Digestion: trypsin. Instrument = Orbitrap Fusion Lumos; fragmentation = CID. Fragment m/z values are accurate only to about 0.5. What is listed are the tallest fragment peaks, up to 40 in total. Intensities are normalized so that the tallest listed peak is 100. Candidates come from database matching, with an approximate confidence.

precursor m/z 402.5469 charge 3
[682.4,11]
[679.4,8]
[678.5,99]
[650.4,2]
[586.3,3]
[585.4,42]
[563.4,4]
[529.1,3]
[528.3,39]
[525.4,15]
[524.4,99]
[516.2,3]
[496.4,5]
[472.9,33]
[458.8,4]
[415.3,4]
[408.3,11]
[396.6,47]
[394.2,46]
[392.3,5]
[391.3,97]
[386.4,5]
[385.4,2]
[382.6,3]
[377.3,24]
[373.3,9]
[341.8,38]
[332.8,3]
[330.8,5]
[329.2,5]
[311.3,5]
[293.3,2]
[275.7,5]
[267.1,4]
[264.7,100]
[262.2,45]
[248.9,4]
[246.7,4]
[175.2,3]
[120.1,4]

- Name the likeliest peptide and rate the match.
  (tmt)-FFPGHESR
Chance of being right: 99%

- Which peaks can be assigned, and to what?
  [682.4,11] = y6
[679.4,8] = b4 M+1
[678.5,99] = b4
[650.4,2] = n/a
[586.3,3] = y5 M+1
[585.4,42] = y5
[563.4,4] = n/a
[529.1,3] = y4 M+1
[528.3,39] = y4
[525.4,15] = b2 M+1
[524.4,99] = b2
[516.2,3] = b7^2
[496.4,5] = a2
[472.9,33] = b6^2
[458.8,4] = n/a
[415.3,4] = y7^2
[408.3,11] = b5^2
[396.6,47] = precursor-H2O^3
[394.2,46] = n/a
[392.3,5] = y3 M+1
[391.3,97] = y3
[386.4,5] = n/a
[385.4,2] = n/a
[382.6,3] = n/a
[377.3,24] = b1
[373.3,9] = y3-H2O
[341.8,38] = y6^2
[332.8,3] = n/a
[330.8,5] = b4-H2O^2
[329.2,5] = n/a
[311.3,5] = n/a
[293.3,2] = y5^2
[275.7,5] = n/a
[267.1,4] = n/a
[264.7,100] = y4^2
[262.2,45] = y2
[248.9,4] = n/a
[246.7,4] = n/a
[175.2,3] = y1
[120.1,4] = imm(F)

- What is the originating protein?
  U3 small nucleolar RNA-associated protein 4 homolog (UTP4, Q969X6), residues 54 to 61.